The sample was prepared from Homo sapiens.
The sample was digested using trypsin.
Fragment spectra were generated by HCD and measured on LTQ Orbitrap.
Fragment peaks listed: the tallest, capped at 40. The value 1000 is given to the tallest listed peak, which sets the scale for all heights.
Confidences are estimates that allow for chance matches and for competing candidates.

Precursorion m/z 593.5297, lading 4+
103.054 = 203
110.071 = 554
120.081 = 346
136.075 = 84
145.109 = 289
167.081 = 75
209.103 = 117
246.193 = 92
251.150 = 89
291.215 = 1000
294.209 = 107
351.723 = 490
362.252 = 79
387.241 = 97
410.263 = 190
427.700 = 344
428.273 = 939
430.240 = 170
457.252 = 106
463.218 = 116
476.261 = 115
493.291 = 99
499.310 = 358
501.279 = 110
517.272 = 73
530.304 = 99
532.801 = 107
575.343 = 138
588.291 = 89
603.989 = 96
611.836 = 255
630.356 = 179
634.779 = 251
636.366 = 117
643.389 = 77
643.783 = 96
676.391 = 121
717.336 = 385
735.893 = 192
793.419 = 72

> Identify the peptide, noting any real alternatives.
  [iTRAQ4plex]-PSQMEHAMETMMFTFHK[iTRAQ4plex]: 99%

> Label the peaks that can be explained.
- 291.22: y1
- 428.27: y2
- 575.34: y3
- 676.39: y4
- 457.25: b3
- 588.29: b4
- 717.34: b5
- 427.70: b6++
- 463.22: b7++
- 643.78: b10++
- 410.26: y2-H2O
- 634.78: b10-H2O++
- 209.10: int. HA
- 110.07: imm. H
- 120.08: imm. F
- 145.11: cleaved tag

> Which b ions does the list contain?
b3, b4, b5, b6, b7 and b10.

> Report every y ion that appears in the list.
y1, y2, y3 and y4.

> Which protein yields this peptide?
Protein S100-A10 (S100A10, P60903), residues 2 to 18.